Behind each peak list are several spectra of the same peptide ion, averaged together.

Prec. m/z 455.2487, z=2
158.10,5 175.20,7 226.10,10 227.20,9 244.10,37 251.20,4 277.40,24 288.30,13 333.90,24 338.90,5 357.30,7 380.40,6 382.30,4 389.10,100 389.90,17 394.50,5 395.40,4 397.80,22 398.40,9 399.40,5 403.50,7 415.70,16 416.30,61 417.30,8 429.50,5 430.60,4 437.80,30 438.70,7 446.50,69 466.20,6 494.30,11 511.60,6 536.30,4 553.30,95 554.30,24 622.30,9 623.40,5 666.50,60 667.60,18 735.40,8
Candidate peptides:
1. DQLHQLR	0.99
PTMs: none
Bond coverage: 6 of 6
Protein: UvrABC system protein B (uvrB, P0A8F8)
Species: Escherichia coli
Order taken from the database: none
Peak annotations:
158.10,5 [y_1-NH3] 175.20,7 [y_1] 226.10,10 [b_2-H2O] 227.20,9 [n/a] 244.10,37 [b_2] 251.20,4 [n/a] 277.40,24 [y_4²⁺] 288.30,13 [y_2] 333.90,24 [y_5²⁺] 338.90,5 [n/a] 357.30,7 [b_3] 380.40,6 [n/a] 382.30,4 [n/a] 389.10,100 [n/a] 389.90,17 [n/a] 394.50,5 [n/a] 395.40,4 [n/a] 397.80,22 [y_6²⁺] 398.40,9 [n/a] 399.40,5 [n/a] 403.50,7 [n/a] 415.70,16 [n/a] 416.30,61 [y_3] 417.30,8 [y_3 iso1] 429.50,5 [n/a] 430.60,4 [n/a] 437.80,30 [n/a] 438.70,7 [n/a] 446.50,69 [precursor-H2O²⁺] 466.20,6 [n/a] 494.30,11 [b_4] 511.60,6 [n/a] 536.30,4 [y_4-NH3] 553.30,95 [y_4] 554.30,24 [y_4 iso1] 622.30,9 [b_5] 623.40,5 [b_5 iso1] 666.50,60 [y_5] 667.60,18 [y_5 iso1] 735.40,8 [b_6]

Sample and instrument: The origin of the sample is Escherichia coli. MS/MS fragmentation: CID. The fragment scans are low resolution (about ±0.5 m/z).